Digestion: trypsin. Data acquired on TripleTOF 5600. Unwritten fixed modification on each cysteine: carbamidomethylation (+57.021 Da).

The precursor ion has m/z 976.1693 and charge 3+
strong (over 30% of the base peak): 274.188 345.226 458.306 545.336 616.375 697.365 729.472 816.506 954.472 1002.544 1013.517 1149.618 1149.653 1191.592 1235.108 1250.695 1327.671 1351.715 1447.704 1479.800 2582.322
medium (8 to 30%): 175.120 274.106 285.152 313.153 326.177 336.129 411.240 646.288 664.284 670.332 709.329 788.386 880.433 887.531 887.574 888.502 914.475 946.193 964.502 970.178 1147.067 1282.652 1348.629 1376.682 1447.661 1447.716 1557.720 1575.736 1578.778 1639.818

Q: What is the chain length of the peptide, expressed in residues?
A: The peptide has 30 residues.

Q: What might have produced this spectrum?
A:
* ELTGGTGVQAVYDGVGATTFDASLASLAVR, high, 99%

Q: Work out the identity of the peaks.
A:
ion	m/z
y1	175.12
y2	274.19
b3-H2O	326.18
y3	345.23
y4	458.31
y5	545.34
y6	616.38
b8-H2O	697.37
y7	729.47
y8	816.51
y9	887.53
b10	914.48
precursor-H2O³⁺	970.18
y10	1002.54
b11	1013.52
y11	1149.62
y12	1250.70
b14	1348.63
y13	1351.72
b15	1447.70
y15	1479.80
b17	1575.74